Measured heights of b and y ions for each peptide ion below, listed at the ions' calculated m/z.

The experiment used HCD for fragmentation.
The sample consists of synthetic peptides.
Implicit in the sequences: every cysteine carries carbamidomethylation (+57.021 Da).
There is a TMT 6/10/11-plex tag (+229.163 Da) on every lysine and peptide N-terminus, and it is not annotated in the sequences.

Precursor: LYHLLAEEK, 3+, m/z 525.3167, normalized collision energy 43
322.192 420 b3++
343.254 340 b1+
376.276 210 y1+
378.734 70 b4++
435.276 10 b5++
505.318 220 y2+
506.318 999 b2+
634.361 140 y3+
643.377 500 b3+
705.398 270 y4+
756.461 30 b4+
818.482 100 y5+

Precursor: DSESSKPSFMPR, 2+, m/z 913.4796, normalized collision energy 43
175.119 979 y1+
272.172 769 y2+
345.197 889 b1+
432.229 220 b2+
546.800 420 b6++
550.281 310 y4+
561.272 579 b3+
638.843 330 b8++
648.304 390 b4+
712.377 400 b9++
734.365 999 y6+
735.336 270 b5+
741.385 400 y11++
1265.687 260 y9+
1481.762 410 y11+

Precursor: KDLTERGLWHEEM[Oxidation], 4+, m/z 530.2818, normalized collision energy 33
166.053 509 y1+
294.218 40 b1++
295.096 80 y2+
351.731 320 b2++
401.248 70 b6+++
408.273 50 b3++
420.255 30 b7+++
424.138 20 y3+
457.950 50 b8+++
458.797 50 b4++
519.977 270 b9+++
523.318 120 b5++
561.197 30 y4+
565.663 999 b10+++
608.677 749 b11+++
629.880 20 b7++
651.691 460 b12+++
686.422 70 b8++
779.461 150 b9++
847.991 30 b10++

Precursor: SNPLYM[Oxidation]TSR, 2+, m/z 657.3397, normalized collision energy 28
175.119 500 y1+
262.151 170 y2+
317.202 549 b1+
363.199 90 y3+
431.245 999 b2+
510.234 40 y4+
528.298 60 b3+
641.382 589 b4+
804.445 330 b5+
883.434 250 y7+
997.477 100 y8+

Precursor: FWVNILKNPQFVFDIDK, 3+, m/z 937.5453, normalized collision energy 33
376.276 999 y1+
377.239 529 b1+
483.279 10 y6++
491.303 260 y2+
563.318 400 b2+
604.387 579 y3+
662.386 320 b3+
669.369 50 y9++
680.431 589 b7++
719.414 300 y4+
737.453 959 b8++
776.429 440 b4+
785.979 60 b9++
850.008 470 b10++
866.482 549 y5+
889.513 350 b5+
905.019 190 y11++
923.543 370 b11++
961.561 160 y12++
965.551 310 y6+
973.077 230 b12++
1002.597 240 b6+
1018.103 60 y13++
1046.611 70 b13++
1075.125 170 y14++
1104.125 250 b14++
1112.619 310 y7+
1124.659 110 y15++
1160.667 30 b15++
1217.699 150 y16++
1218.180 290 b16++
1240.677 60 y8+
1337.730 509 y9+
1359.855 90 b7+
1451.773 170 y10+
1473.898 140 b8+
1699.010 10 b10+
1809.031 20 y11+
1922.115 10 y12+

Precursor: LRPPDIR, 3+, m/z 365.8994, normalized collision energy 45
175.119 699 y1+
250.181 40 b2++
288.203 999 y2+
298.708 40 b3++
343.254 200 b1+
377.222 40 y6++
403.230 40 y3+
404.748 40 b5++
500.283 70 y4+
597.336 60 y5+

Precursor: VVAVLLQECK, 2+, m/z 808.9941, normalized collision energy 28
329.239 999 b1+
376.276 260 y1+
428.307 769 b2+
499.344 689 b3+
536.306 519 y2+
598.413 869 b4+
665.349 390 y3+
711.497 719 b5+
793.408 669 y4+
824.581 460 b6+
906.492 509 y5+
952.639 150 b7+
1019.576 410 y6+
1081.682 130 b8+
1118.644 190 y7+
1189.681 230 y8+
1241.713 20 b9+
1288.750 250 y9+

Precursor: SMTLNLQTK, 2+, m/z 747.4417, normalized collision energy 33
317.202 759 b1+
376.276 999 y1+
448.243 220 b2+
477.323 300 y2+
549.290 320 b3+
605.382 270 y3+
662.374 270 b4+
718.466 170 y4+
776.417 370 b5+
832.509 240 y5+
945.593 140 y6+
1017.560 150 b7+
1046.641 100 y7+
1118.608 70 b8+
1177.681 80 y8+

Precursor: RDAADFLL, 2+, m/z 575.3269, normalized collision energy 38
132.102 30 y1+
245.186 40 y2+
322.190 20 b4++
379.703 999 b5++
453.238 220 b6++
501.298 10 b2+
509.780 90 b7++
758.399 140 b5+
905.468 70 b6+